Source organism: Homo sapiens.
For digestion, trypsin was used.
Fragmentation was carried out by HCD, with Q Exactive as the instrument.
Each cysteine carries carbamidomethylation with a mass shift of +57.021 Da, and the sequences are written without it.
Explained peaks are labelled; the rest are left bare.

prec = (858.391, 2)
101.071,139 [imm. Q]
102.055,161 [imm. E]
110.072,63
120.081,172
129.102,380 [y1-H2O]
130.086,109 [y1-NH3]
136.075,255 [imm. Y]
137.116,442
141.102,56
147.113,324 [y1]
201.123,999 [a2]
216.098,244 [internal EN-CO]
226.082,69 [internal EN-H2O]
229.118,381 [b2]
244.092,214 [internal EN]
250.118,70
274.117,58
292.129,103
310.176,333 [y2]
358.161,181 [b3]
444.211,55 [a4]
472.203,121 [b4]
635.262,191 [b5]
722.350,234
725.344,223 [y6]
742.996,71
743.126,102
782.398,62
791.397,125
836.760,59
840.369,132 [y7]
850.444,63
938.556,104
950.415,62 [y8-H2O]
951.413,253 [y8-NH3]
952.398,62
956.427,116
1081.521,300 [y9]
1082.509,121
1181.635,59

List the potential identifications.
1) DIENYIQDGKDDYK	high, 99%

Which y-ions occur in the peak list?
y1, y2, y6, y7 and y9.

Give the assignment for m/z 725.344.
For m/z 725.344, the assignment is y6: the last 6 residues (GKDDYK), charge 1+.

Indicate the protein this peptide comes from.
DNA repair protein RAD50 (RAD50, Q92878), residues 960 to 973.

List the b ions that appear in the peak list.
b2, b3, b4 and b5.